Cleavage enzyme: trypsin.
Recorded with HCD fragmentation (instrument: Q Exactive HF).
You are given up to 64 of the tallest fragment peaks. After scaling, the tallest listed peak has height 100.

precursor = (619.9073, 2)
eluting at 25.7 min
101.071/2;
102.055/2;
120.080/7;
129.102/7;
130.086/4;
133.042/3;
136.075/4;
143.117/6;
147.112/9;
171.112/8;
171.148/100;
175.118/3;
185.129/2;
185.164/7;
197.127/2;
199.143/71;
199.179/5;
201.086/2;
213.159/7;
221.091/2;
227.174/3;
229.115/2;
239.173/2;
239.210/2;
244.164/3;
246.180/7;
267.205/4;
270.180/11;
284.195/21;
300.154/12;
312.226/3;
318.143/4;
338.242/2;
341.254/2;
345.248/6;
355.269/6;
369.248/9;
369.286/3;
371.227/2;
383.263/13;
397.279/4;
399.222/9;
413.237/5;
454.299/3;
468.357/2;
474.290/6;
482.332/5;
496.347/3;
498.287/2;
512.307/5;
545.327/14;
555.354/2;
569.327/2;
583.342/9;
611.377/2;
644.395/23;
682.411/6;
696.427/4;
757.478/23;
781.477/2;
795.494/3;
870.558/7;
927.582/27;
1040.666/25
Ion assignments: 147.112 is y(1)+ | 246.180 is y(2)+ | 345.248 is y(3)+ | 474.290 is y(4)+ | 545.327 is y(5)+ | 644.395 is y(6)+ | 757.478 is y(7)+ | 870.558 is y(8)+ | 927.582 is y(9)+ | 1040.666 is y(10)+ | 199.143 is b(2)+ | 312.226 is b(3)+ | 369.248 is b(4)+ | 482.332 is b(5)+ | 129.102 is y(1)-H2O+ | 130.086 is y(1)-NH3+ | 171.148 is a(2)+ | 341.254 is a(4)+ | 143.117 is LG-CO internal | 171.112 is LG internal | 185.164 is VL-CO internal | 199.179 is LI-CO internal | 201.086 is AE internal | 213.159 is VL internal | 227.174 is LI internal | 229.115 is EV internal | 270.180 is VLG internal | 284.195 is LGL internal | 300.154 is VAE internal | 383.263 is VLGL internal | 397.279 is LGLI internal | 399.222 is VAEV internal | 413.237 is IVAE internal | 102.055 is imm E
Call: VVLGLIVAEVVK [99%]
Formula: C59H107N13O15; Error: -0.7 ppm; Share of listed intensity explained: 82%; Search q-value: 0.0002; Order not shown by the fragments: none